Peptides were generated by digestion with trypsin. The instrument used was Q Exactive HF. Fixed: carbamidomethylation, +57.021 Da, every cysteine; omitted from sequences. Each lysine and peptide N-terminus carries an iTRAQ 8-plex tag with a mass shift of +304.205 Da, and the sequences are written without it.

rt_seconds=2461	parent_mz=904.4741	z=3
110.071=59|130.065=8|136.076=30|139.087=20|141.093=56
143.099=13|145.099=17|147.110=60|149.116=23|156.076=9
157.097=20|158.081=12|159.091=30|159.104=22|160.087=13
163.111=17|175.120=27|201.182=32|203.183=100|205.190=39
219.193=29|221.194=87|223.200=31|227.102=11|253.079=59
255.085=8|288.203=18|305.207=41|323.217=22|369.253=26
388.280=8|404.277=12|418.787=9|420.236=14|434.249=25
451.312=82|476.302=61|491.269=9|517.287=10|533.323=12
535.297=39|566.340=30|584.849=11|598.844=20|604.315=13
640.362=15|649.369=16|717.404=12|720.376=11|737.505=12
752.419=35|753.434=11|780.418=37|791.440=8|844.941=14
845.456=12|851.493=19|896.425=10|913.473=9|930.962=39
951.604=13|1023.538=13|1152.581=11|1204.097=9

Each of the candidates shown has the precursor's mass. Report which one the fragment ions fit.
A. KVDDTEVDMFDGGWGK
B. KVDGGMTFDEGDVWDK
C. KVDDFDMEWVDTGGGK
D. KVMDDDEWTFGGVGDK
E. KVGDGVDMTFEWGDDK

B: KVDGGMTFDEGDVWDK.

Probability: 99%
What each peak is:
mz,ion
451.31,y1+
476.30,b3++
930.96,b12++
780.42,b9++
752.42,y3+
566.34,y2+
159.09,imm(W)
369.25,b1++
598.84,b6++
851.49,y4+
649.37,b7++
640.36,b7-H2O++
844.94,b10++
951.60,b3+
1023.54,y6+
533.32,b5++
737.51,b1+
1152.58,y7+
418.79,b2++